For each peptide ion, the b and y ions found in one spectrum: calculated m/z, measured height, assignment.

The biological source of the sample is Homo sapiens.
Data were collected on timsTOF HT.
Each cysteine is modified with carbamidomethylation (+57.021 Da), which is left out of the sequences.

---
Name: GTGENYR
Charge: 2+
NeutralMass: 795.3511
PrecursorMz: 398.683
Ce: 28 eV
productMz: [338.182,452.225,581.268,638.289,739.337]
relInt: [69,14,54,100,11]
assignment: ["y2","y3","y4","y5","y6"]

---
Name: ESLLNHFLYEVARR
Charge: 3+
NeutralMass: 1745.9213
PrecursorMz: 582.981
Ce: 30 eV
productMz: [217.082,330.166,402.257,443.250,453.761,527.296,595.825,630.368,652.847,709.389,765.931,786.912,793.432,809.447,841.420,1053.584]
relInt: [60,39,30,31,59,56,32,48,100,98,52,53,18,42,17,50]
assignment: ["b2","b3","y3","b4","y7++","y8++","y9++","y5","y10++","y11++","y12++","b13++","y6","y13++","b7","y8"]

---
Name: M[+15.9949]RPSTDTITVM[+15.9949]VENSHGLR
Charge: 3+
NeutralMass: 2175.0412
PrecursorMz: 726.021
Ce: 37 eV
productMz: [345.224,352.655,406.704,459.721,482.283,510.245,529.756,569.315,579.290,589.276,629.814,633.297,682.831,683.358,704.303,794.393,805.351,812.401,911.469,916.419,918.435,936.960,944.930,1001.472,1019.483,1058.505,1118.551,1157.573,1258.621,1265.586,1371.705]
relInt: [49,86,62,42,33,48,56,26,33,48,43,36,71,59,31,24,57,100,86,45,46,32,24,24,31,51,31,28,23,26,23]
assignment: ["y3","b6++","y7++","b8++","y4","b9++","y9++","y5","y10++","b5","y11++","b11++","b12++","y6","b6","y14++","b7","y7","y8","b16++","b8","y17++","b17++","b18++","b9","y9","b10","y10","y11","b11","y12"]

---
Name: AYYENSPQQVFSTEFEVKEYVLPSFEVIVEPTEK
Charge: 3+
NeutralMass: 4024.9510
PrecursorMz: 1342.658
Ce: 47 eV
productMz: [398.171,474.256,527.214,641.257,728.289,815.451,1270.087,1326.629,1374.715,1418.671,1487.799]
relInt: [43,60,75,47,40,37,100,51,48,42,58]
assignment: ["b3","y4","b4","b5","b6","y7","b21++","b22++","y12","b24++","y13"]

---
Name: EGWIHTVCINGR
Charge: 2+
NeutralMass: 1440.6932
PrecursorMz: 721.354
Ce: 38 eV
productMz: [232.140,373.151,459.267,486.235,619.298,623.294,718.366,724.341,819.414,823.410,956.473,1069.557,1096.524]
relInt: [51,34,27,64,54,41,37,26,98,69,100,26,38]
assignment: ["y2","b3","y4","b4","y5","b5","y6","b6","y7","b7","y8","y9","b9"]

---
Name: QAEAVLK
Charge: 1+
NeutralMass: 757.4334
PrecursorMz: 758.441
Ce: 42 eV
productMz: [329.146,400.183,430.302,499.251,559.345,612.335]
relInt: [67,56,43,100,80,83]
assignment: ["b3","b4","y4","b5","y5","b6"]

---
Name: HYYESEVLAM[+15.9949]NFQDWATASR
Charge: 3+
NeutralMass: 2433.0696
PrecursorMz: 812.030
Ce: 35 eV
productMz: [262.151,333.188,434.236,454.693,464.193,505.273,511.235,541.257,546.753,593.235,598.278,620.271,671.796,677.293,680.267,691.352,707.314,750.827,806.379,809.310,813.391,872.370,908.378,921.428,934.438,1000.928,1021.463,1051.452,1067.481,1081.506,1092.500,1195.549,1239.535,1342.584,1353.578,1413.622]
relInt: [57,45,100,88,32,82,66,38,31,43,66,54,38,53,43,55,45,70,52,54,58,31,89,60,62,43,57,34,68,86,59,41,30,33,39,31]
assignment: ["y2","y3","y4","b7++","b3","y5","b8++","y9++","b9++","b4","y10++","b10++","y11++","b11++","b5","y6","y12++","b12++","y7","b6","y14++","b14++","b7","y16++","y8","b16++","b8","b17++","y18++","y9","b9","y10","b10","y11","b11","y12"]

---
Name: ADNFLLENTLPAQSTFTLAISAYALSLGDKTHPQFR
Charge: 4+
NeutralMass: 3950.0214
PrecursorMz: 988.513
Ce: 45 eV
productMz: [301.114,322.187,448.183,457.254,514.767,547.299,561.267,674.351,684.358,816.928,852.447,895.963,952.505,988.023,1018.484,1085.549,1095.089,1168.624,1219.147,1262.663,1410.738]
relInt: [67,46,58,62,34,37,39,48,52,100,93,54,39,43,40,29,75,28,83,46,46]
assignment: ["b3","y2","b4","y7++","y8++","y4","b5","b6","y5","y14++","y15++","y16++","y17++","y18++","b9","y9","y20++","y21++","y22++","y23++","y26++"]

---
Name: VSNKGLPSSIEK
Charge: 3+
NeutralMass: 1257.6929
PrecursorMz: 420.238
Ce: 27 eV
productMz: [301.151,330.682,389.239,486.267,563.304,599.351,660.356,830.462]
relInt: [56,76,43,43,100,88,74,38]
assignment: ["b3","y6++","y3","b5","y5","b6","y6","y8"]

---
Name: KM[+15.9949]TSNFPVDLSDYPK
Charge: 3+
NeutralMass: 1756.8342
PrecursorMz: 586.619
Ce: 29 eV
productMz: [407.229,461.229,464.217,517.264,522.256,578.260,609.288,722.372,725.329,837.399,921.450,936.467,1033.520,1036.477]
relInt: [39,46,29,29,31,25,60,60,100,46,34,35,41,53]
assignment: ["y3","b8++","b4","y9++","y4","b5","y5","y6","b6","y7","b8","y8","y9","b9"]

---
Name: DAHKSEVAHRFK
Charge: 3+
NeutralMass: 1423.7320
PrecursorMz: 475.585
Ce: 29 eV
productMz: [270.132,294.174,294.181,324.130,329.693,334.654,379.227,384.188,419.706,443.748,450.282,452.225,487.264,539.257,551.312,566.286,587.341,619.841,639.821,655.360,658.378,668.300,757.447,767.368,838.405,886.489,973.521,975.464,1101.616]
relInt: [7,21,5,13,38,9,16,20,4,14,38,15,22,22,43,14,100,21,8,8,86,19,35,10,10,9,34,5,5]
assignment: ["b5++","y4++","y2","b3","y5++","b6++","y6++","b7++","b8++","y7++","y3","b4","y8++","b5","y9++","b10++","y4","y10++","b11++","y11++","y5","b6","y6","b7","b8","y7","y8","b9","y9"]

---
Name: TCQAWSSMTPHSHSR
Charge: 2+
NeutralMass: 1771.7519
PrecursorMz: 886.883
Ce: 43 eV
productMz: [262.151,390.144,399.210,461.181,486.242,647.261,720.354,821.401,952.442,1039.474,1053.413,1126.506,1312.585,1383.622]
relInt: [57,89,100,60,56,85,66,81,46,89,60,25,46,49]
assignment: ["y2","b3","y3","b4","y4","b5","y6","y7","y8","y9","b9","y10","y11","y12"]